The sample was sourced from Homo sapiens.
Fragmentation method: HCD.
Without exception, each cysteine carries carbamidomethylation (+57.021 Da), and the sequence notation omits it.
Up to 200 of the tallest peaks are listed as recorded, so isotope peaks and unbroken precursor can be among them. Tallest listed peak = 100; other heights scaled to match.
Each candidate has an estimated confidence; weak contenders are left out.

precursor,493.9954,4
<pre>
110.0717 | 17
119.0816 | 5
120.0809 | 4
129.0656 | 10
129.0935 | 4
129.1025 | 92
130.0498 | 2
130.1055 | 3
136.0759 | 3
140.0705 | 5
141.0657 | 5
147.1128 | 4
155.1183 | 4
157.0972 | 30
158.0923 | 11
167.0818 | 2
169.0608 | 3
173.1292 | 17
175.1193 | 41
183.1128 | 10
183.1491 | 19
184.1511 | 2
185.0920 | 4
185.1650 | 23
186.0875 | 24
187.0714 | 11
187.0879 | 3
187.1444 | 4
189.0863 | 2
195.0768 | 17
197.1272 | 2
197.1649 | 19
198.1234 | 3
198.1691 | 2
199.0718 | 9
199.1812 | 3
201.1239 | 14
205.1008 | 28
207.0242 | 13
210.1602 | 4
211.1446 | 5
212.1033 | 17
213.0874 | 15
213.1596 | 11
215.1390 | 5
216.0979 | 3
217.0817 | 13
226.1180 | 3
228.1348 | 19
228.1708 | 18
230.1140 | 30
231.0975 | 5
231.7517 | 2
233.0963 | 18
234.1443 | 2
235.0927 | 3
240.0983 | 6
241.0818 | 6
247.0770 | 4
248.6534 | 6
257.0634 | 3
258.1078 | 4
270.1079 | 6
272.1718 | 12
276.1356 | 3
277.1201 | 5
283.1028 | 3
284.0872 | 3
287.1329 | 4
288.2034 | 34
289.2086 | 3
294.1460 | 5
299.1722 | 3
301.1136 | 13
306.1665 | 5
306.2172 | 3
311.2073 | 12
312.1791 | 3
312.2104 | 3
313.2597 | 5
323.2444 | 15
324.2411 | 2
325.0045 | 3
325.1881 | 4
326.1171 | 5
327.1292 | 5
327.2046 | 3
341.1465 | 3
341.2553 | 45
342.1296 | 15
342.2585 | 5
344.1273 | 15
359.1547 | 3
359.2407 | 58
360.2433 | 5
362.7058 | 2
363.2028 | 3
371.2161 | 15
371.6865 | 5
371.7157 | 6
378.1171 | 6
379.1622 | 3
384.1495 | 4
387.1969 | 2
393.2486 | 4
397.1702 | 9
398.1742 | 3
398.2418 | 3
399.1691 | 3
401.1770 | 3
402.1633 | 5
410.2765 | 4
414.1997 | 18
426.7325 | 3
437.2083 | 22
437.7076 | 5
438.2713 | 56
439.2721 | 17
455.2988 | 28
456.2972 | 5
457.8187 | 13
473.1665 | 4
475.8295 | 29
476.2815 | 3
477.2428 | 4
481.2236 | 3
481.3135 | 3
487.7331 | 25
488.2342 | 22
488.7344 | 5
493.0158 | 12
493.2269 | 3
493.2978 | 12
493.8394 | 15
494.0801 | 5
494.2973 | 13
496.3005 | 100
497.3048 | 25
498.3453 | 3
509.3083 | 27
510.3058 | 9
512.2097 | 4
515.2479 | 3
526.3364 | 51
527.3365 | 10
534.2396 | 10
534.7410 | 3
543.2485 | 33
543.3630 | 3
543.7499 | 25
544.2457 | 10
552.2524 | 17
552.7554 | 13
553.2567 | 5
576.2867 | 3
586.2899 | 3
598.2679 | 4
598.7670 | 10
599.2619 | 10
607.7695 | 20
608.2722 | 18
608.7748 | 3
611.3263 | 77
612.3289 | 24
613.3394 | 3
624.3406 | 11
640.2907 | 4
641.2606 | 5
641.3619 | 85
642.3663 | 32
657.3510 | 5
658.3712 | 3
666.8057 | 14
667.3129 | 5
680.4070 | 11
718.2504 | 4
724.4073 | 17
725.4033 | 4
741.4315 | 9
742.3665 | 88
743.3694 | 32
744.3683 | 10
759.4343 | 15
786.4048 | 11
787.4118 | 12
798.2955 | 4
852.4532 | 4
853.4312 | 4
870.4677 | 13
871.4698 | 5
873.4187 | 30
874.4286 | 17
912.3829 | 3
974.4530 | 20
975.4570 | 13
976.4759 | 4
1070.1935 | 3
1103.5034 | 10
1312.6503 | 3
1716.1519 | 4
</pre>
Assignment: KVLNADTQETMMDHALR [very strong, 99%]
Formula: C81H137N25O28S2; Calculated mass: 1971.9506 Da; Precursor error: +0.9 ppm; Backbone bonds with an ion: 14 of 16; From protein: Amyloid-beta A4 precursor protein-binding family A member 2 (APBA2, Q99767)
Matched peaks: [(175.1193, "y1"), (288.2034, "y2"), (359.2407, "y3"), (496.3005, "y4"), (248.6534, "y4++"), (611.3263, "y5"), (306.1665, "y5++"), (742.3665, "y6"), (371.6865, "y6++"), (437.2083, "y7++"), (974.4530, "y8"), (487.7331, "y8++"), (1103.5034, "y9"), (552.2524, "y9++"), (666.8057, "y11++"), (228.1708, "b2"), (341.2553, "b3"), (455.2988, "b4"), (526.3364, "b5"), (641.3619, "b6"), (870.4677, "b8"), (158.0923, "y1-NH3"), (543.2485, "y9-H2O++"), (607.7695, "y10-NH3++"), (210.1602, "b2-H2O"), (211.1446, "b2-NH3"), (323.2444, "b3-H2O"), (438.2713, "b4-NH3"), (509.3083, "b5-NH3"), (624.3406, "b6-NH3"), (312.1791, "b6-H2O++"), (362.7058, "b7-H2O++"), (852.4532, "b8-H2O"), (426.7325, "b8-H2O++"), (313.2597, "a3"), (185.1650, "int(VL-CO)"), (186.0875, "int(NA)"), (187.0714, "int(AD)"), (189.0863, "int(DT-CO)"), (199.0718, "int(DT-H2O)"), (205.1008, "int(TM-CO)"), (212.1033, "int(TQ-H2O)"), (213.0874, "int(ET-H2O)"), (213.1596, "int(VL)"), (217.0817, "int(DT)"), (228.1348, "int(LN)"), (230.1140, "int(TQ)"), (231.0975, "int(ET)"), (233.0963, "int(TM)"), (240.0983, "int(QE-H2O)"), (247.0770, "int(MD)"), (258.1078, "int(QE)"), (299.1722, "int(LNA)"), (301.1136, "int(NAD)"), (327.2046, "int(VLN)"), (341.1465, "int(TQE-H2O)"), (359.1547, "int(TQE)"), (378.1171, "int(MMD)"), (398.2418, "int(VLNA)"), (402.1633, "int(NADT)"), (414.1997, "int(LNAD)"), (110.0717, "H immonium"), (289.2086, "y2 13C"), (342.2585, "b3 13C"), (360.2433, "y3 13C"), (437.7076, "y7++ 13C"), (439.2721, "b4-NH3 13C"), (488.2342, "y8++ 13C"), (488.7344, "y8++ 13C2"), (497.3048, "y4 13C"), (527.3365, "b5 13C"), (543.7499, "y9-H2O++ 13C"), (552.7554, "y9++ 13C"), (553.2567, "y9++ 13C2"), (608.2722, "y10-NH3++ 13C"), (608.7748, "y10-NH3++ 13C2"), (612.3289, "y5 13C"), (642.3663, "b6 13C"), (667.3129, "y11++ 13C"), (743.3694, "y6 13C"), (744.3683, "y6 13C2"), (871.4698, "b8 13C"), (975.4570, "y8 13C")]